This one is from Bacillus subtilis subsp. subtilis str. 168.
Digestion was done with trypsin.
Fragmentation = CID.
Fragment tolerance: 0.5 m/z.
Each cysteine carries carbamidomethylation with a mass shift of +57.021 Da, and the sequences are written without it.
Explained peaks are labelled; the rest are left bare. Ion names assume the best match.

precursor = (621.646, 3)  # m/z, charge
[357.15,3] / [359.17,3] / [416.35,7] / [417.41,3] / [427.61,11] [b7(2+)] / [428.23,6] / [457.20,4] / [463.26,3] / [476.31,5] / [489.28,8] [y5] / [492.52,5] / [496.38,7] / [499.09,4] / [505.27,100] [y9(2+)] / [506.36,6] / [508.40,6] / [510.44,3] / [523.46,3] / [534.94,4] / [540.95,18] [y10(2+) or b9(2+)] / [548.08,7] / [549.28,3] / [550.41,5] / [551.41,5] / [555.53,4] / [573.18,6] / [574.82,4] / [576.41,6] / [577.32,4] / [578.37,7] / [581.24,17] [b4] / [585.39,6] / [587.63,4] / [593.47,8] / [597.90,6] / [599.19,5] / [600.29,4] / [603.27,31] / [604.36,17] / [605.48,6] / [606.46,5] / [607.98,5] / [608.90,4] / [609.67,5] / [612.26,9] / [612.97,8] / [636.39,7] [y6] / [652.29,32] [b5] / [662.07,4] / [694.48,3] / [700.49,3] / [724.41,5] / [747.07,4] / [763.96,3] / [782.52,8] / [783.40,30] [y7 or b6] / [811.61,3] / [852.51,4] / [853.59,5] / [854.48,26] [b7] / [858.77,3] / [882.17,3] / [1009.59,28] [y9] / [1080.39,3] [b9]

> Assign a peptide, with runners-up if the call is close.
(+26.02)-MFYLAMAPEFFGTIAK
How sure: 90%